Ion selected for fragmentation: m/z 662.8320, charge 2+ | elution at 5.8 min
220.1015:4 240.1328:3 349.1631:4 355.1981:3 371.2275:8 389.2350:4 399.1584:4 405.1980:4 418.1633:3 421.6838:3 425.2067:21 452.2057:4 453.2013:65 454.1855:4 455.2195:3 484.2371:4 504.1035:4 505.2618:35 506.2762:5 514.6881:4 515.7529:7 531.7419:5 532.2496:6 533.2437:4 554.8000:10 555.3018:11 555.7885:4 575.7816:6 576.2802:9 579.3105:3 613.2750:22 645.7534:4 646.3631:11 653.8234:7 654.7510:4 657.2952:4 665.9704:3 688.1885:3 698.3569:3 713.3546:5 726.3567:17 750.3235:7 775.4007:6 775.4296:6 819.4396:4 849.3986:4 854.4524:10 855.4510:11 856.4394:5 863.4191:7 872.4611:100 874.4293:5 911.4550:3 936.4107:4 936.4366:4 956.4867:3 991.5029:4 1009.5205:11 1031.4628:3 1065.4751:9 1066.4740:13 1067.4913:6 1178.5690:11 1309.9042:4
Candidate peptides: {"SEVHPEKEELK": "confident"}
Formula: C57H93N15O21
Calculated mass: 1323.6670 Da
Bonds covered: 8 of 10
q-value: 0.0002
Cleavage: one end was not made by the enzyme
Order taken from the database: S1-E2, K7-E8
Identified fragments: {"389.2350": "y3", "646.3631": "y5", "775.4296": "y6", "872.4611": "y7", "1009.5205": "y8", "505.2618": "y8²⁺", "554.8000": "y9²⁺", "453.2013": "b4", "936.4366": "b8", "1065.4751": "b9", "533.2437": "b9²⁺", "1178.5690": "b10", "371.2275": "y3-H2O", "854.4524": "y7-H2O", "855.4510": "y7-NH3", "991.5029": "y8-H2O", "532.2496": "b5-H2O", "653.8234": "precursor-H2O²⁺", "484.2371": "int(PEKE)", "613.2750": "int(PEKEE)", "726.3567": "int(PEKEEL)", "555.3018": "y9²⁺ 13C"}

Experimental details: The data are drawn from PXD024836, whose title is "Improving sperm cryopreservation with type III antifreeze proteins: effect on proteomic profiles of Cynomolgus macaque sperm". Experimental condition: organism: Macaca fascicularis; material: sperm. The proteins were cleaved with trypsin. What were the spectra measured on? timsTOF Pro.